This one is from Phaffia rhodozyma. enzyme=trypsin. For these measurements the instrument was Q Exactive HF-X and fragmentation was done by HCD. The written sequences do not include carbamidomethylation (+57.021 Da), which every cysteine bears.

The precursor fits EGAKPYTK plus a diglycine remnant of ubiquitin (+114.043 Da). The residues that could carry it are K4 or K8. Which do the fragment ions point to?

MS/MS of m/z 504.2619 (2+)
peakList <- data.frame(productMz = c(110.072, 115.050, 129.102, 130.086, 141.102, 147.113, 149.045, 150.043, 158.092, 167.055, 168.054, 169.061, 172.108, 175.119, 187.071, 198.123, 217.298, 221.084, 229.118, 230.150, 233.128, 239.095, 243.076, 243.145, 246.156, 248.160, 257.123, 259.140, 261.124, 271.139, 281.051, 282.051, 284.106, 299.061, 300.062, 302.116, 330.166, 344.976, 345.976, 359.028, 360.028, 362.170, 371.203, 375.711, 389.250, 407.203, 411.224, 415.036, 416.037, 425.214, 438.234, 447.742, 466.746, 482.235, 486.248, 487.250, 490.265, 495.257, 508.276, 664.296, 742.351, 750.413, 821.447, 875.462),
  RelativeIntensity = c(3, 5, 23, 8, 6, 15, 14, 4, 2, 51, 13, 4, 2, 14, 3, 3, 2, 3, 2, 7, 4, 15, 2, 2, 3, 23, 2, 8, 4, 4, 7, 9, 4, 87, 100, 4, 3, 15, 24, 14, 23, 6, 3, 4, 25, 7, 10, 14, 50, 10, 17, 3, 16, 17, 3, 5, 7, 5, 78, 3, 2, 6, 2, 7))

Ion(s) y(1) at 147.113, y(2) at 248.160 and y(4) at 508.276: match for K4, no match for K8. Localized to K4: EGAK[GG]PYTK.

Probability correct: 0.99
Annotation:
508.276 → y(4)
248.160 → y(2)
129.102 → y(1)-H2O
482.235 → b(4)-H2O
147.113 → y(1)
411.224 → y(3)
130.086 → y(1)-NH3
230.150 → y(2)-H2O
490.265 → y(4)-H2O
362.170 → internal PYT
750.413 → y(5)
495.257 → parent-H2O^2+
169.061 → b(2)-H2O
375.711 → y(5)^2+
371.203 → internal GAK[GG]
187.071 → b(2)
742.351 → b(6)-H2O
821.447 → y(6)